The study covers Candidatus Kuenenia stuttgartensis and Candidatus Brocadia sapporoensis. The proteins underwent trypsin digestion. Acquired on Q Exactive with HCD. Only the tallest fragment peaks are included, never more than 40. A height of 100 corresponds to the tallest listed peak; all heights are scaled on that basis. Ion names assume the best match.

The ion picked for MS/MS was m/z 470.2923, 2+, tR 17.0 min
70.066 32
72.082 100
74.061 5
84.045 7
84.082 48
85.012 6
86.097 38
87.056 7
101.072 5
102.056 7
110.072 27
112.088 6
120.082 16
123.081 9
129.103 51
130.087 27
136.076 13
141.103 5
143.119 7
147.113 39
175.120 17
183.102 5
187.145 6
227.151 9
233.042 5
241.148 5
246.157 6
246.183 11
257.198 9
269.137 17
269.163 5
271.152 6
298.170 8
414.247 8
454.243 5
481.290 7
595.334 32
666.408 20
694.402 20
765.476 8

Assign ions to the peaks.
147.113 -> y1+, 246.183 -> y2+, 271.152 -> b2+, 481.290 -> b4+, 241.148 -> b4++, 595.334 -> b5+, 298.170 -> b5++, 694.402 -> b6+, 129.103 -> y1-H2O+, 130.087 -> y1-NH3+, 666.408 -> a6+, 70.066 -> P immonium, 72.082 -> V immonium, 84.082 -> K-NH3 immonium, 86.097 -> L/I immonium, 87.056 -> N immonium, 112.088 -> R-NH3 immonium

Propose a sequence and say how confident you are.
RNPLNVVK
Chance of being right: 99%
Also possible: none in contention

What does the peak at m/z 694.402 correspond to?
mz=694.402; ion=b6+; description=the first 6 residues (RNPLNV), charge 1+

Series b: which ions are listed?
b2, b4, b5 and b6.

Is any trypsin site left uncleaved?
1 missed: after R1.

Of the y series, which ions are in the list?
y1 and y2.